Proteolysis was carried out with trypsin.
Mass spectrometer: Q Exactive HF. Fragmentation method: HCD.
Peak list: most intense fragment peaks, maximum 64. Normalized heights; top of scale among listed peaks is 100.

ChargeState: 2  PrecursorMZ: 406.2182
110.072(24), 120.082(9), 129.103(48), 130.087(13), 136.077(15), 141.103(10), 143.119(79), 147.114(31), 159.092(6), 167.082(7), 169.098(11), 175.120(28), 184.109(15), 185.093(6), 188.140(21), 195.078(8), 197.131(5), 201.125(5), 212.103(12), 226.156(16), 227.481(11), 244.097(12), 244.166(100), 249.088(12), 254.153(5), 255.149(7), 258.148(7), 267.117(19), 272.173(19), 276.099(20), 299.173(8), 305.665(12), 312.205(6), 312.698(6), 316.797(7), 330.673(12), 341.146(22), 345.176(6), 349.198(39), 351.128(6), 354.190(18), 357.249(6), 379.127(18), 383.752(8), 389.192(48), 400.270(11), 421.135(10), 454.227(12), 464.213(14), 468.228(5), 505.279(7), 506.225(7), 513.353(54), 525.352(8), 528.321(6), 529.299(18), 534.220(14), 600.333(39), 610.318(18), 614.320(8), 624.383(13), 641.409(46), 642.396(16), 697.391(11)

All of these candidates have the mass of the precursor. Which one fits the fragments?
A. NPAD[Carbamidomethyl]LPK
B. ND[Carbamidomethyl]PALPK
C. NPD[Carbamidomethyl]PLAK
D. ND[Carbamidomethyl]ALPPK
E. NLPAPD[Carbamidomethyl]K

Best fit: A
b and y ions matched to peaks: 8 for A, 5 for B, 5 for C, 4 for D and 3 for E.

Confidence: good, 90%
Peak identities: 147.114 (y1), 244.166 (y2), 357.249 (y3), 529.299 (y4), 600.333 (y5), 697.391 (y6), 349.198 (y6++), 212.103 (b2), 129.103 (y1-H2O), 130.087 (y1-NH3), 226.156 (y2-H2O), 195.078 (b2-NH3), 184.109 (a2), 255.149 (a3), 341.146 (internal PAD[Carbamidomethyl]), 454.227 (internal PAD[Carbamidomethyl]L)